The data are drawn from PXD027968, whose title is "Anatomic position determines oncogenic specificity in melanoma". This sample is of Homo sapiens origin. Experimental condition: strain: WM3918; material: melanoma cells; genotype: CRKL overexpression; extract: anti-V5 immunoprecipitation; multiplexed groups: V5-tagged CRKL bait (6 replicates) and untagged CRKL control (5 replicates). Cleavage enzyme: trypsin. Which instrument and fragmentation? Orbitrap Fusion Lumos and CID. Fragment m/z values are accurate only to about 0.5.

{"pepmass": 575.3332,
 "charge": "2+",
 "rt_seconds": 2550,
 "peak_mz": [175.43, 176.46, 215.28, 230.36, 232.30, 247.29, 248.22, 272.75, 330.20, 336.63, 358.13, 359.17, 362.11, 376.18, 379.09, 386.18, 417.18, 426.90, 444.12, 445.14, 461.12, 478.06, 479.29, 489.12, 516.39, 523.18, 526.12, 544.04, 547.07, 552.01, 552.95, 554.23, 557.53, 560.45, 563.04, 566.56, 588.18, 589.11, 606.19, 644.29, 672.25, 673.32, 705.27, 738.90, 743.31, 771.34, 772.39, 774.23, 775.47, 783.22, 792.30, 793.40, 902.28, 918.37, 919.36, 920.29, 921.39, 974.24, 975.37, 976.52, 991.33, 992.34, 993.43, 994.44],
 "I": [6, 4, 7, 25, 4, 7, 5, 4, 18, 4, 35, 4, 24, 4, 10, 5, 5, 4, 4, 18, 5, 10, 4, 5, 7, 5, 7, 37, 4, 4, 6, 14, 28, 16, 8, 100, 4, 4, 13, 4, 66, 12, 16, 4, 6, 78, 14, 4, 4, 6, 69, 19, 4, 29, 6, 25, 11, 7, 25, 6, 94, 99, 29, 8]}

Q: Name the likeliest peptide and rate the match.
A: [+229.1629]-QSVQVFGR (very strong, 99%)

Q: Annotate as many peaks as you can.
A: a1 at 330.20 | b1 at 358.13 | b1 13C at 359.17 | y3-17 at 362.11 | y3 at 379.09 | a2 at 417.18 | b2 at 445.14 | y4-17 at 461.12 | y4 at 478.06 | b3-18 at 526.12 | b3 at 544.04 | prec-18(2+) at 566.56 | y5-18 at 588.18 | y5 at 606.19 | a4 at 644.29 | b4 at 672.25 | b4 13C at 673.32 | y6 at 705.27 | a5 at 743.31 | b5 at 771.34 | b5 13C at 772.39 | y7-18 at 774.23 | y7 at 792.30 | y7 13C at 793.40 | b6 at 918.37 | b6 13C at 919.36 | b7 at 975.37 | b7 13C at 976.52